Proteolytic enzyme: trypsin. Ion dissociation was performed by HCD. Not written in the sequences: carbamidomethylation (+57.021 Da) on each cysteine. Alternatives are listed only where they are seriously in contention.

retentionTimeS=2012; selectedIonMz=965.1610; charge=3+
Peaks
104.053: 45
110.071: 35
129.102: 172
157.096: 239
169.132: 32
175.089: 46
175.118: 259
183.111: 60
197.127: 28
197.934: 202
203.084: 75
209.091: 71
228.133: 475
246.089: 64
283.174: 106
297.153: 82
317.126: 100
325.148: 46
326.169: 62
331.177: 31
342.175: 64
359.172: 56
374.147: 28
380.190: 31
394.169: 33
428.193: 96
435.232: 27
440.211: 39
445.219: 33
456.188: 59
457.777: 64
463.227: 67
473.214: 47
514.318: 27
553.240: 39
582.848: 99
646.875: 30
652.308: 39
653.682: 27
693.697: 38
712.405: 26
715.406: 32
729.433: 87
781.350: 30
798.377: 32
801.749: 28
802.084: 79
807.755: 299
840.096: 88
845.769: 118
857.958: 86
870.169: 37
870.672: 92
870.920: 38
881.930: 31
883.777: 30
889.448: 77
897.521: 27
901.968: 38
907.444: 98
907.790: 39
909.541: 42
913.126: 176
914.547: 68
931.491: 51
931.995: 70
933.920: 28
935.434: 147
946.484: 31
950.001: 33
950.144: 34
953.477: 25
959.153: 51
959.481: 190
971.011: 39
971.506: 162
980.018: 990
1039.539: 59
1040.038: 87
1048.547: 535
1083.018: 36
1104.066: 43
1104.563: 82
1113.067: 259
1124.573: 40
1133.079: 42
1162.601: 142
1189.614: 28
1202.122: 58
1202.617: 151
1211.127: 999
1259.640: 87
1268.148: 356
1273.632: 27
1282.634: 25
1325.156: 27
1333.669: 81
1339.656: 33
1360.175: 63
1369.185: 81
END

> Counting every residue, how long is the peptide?
27 residues long.

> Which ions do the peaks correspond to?
- y1, 175.118
- y6, 729.433
- y8, 914.547
- y8++, 457.777
- y9++, 514.318
- y10++, 582.848
- y11++, 646.875
- y12++, 715.406
- y16++, 857.958
- y17++, 931.491
- y18++, 980.018
- y19++, 1048.547
- y20++, 1113.067
- y21++, 1162.601
- y22++, 1211.127
- y23++, 1268.148
- y24++, 1333.669
- y24+++, 889.448
- y25++, 1369.185
- y25+++, 913.126
- b2, 157.096
- b3, 228.133
- b4, 359.172
- b5, 473.214
- b8, 798.377
- b9, 935.434
- b18++, 933.920
- b21++, 1083.018
- b26++, 1360.175
- y6-NH3, 712.405
- y8-NH3, 897.521
- y18-H2O++, 971.011
- y18-NH3++, 971.506
- y19-H2O++, 1039.539
- y19-NH3++, 1040.038
- y20-H2O++, 1104.066
- y20-NH3++, 1104.563
- y22-H2O++, 1202.122
- y22-NH3++, 1202.617
- y23-NH3++, 1259.640
- y24-NH3++, 1325.156
- b5-NH3, 456.188
- b6-NH3, 553.240
- b7-NH3, 652.308
- b8-NH3, 781.350
- a2, 129.102
- a4, 331.177
- a5, 445.219
- a9, 907.444
- prec-H2O+++, 959.153
- prec-NH3+++, 959.481
- internal PV-CO, 169.132
- internal AM-CO, 175.089
- internal PV, 197.127
- internal AM, 203.084
- internal MN, 246.089
- internal GKP, 283.174
- internal AMN, 317.126
- internal PVE, 326.169
- internal NPVE, 440.211
- internal PVEH, 463.227
- immonium M, 104.053
- immonium H, 110.071
- y17++ 13C, 931.995

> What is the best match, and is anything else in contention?
* GVAMNPVEHPFGGGNHQHIGKPSTIRR | 99%